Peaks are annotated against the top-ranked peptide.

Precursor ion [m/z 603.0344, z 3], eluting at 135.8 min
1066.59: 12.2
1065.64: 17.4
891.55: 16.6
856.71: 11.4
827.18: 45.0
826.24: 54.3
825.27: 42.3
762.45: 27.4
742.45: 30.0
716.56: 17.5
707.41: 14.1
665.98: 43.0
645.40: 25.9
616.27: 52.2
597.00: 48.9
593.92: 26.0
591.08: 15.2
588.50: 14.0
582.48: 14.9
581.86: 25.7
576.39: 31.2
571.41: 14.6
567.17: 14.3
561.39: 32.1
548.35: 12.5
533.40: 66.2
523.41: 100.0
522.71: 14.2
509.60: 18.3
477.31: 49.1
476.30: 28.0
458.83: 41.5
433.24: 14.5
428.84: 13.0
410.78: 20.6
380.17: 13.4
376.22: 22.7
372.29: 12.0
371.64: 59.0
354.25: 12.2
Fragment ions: 376.22 -> y1 | 477.31 -> y2 | 576.39 -> y3 | 762.45 -> y4 | 891.55 -> y5 | 567.17 -> y7++ | 458.83 -> b4++ | 523.41 -> b5++ | 616.27 -> b6++ | 665.98 -> b7++ | 716.56 -> b8++ | 707.41 -> b8-H2O++ | 597.00 -> parent-H2O+++
ID: (+229.16)-K(+229.16)SLEEWVTK(+229.16) - 99%
Elemental formula: C75[13C]12H142N15[15N]3O22
Calculated mass: 1806.0860 Da
Precursor mass error: -2.5 ppm
Matched intensity: 42%
Bonds covered: 6 of 8
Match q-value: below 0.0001
Measured neutral mass: 1806.081 Da
Residues whose order the peaks leave open: K1-S2, L3-E4

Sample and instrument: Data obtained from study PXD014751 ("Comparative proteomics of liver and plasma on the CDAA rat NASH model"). The sample originates from Rattus norvegicus. Sample details: strain: Han Wistar (RjHan:WI); time: 12 weeks on diet; diet: CDAA and CSAA animals mixed in one TMT plex. The digest was prepared with trypsin. Measured on Orbitrap Fusion Lumos (CID). Fragment masses are of low resolution, good to about 0.5 m/z.